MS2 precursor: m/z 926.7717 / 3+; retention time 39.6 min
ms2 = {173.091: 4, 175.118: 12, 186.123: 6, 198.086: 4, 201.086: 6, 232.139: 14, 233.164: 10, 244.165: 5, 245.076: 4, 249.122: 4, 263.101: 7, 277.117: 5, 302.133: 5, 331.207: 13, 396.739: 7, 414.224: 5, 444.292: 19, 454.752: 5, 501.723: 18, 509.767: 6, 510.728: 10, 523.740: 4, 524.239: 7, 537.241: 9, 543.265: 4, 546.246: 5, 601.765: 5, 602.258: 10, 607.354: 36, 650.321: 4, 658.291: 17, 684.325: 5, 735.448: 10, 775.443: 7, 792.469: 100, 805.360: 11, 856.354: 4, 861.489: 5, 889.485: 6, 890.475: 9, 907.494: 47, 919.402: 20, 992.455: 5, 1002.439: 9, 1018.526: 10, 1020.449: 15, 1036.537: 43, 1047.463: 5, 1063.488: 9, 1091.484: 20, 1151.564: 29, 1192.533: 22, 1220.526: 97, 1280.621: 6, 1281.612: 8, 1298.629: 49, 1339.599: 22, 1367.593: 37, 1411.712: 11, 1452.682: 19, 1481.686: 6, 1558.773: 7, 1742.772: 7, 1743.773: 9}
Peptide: AWREDFNTAEFIFDEN[Deamidated]GKYIVGR - very strong, 99%
Bond coverage: 20 of 22; Organism: Flavobacterium johnsoniae
Assignments: 792.469 (y7) | 1220.526 (b10) | 1298.629 (y11) | 907.494 (y8) | 1036.537 (y9) | 1367.593 (b11) | 607.354 (y5) | 1151.564 (y10) | 1192.533 (a10) | 1339.599 (a11) | 1091.484 (b9) | 919.402 (b7) | 444.292 (y4) | 501.723 (b8-18(2+)) | 658.291 (b5) | 1020.449 (b8) | 232.139 (y2) | 331.207 (y3) | 175.118 (y1) | 1411.712 (y12) | 805.360 (b6) | 510.728 (b8(2+)) | 602.258 (b10-17(2+)) | 1018.526 (y9-18) | 735.448 (y6) | 537.241 (b9-18(2+)) | 890.475 (y8-17) | 1063.488 (a9) | 1002.439 (b8-18) | 1743.773 (b14+i) | 1281.612 (y11-17) | 263.101 (internal DF) | 396.739 (y7(2+)) | 775.443 (y7-17) | 1742.772 (b14) | 1558.773 (y13) | 1280.621 (y11-18) | 201.086 (internal AE) | 186.123 (internal GK) | 509.767 (y9-18(2+)) | 546.246 (b9(2+)) | 992.455 (a8) | 277.117 (internal EF) | 302.133 (internal TAE) | 414.224 (b3) | 601.765 (b10-18(2+)) | 543.265 (b4) | 249.122 (internal EF-28) | 245.076 (internal ED) | 173.091 (internal TA)

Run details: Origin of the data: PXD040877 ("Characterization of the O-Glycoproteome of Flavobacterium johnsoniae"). organism=Flavobacterium johnsoniae UW101. The sample: strain: UW101; material: soluble fraction; extract: SDS-PAGE gel bands, trypsin digest. Digest: trypsin. Which instrument? Orbitrap Fusion Lumos.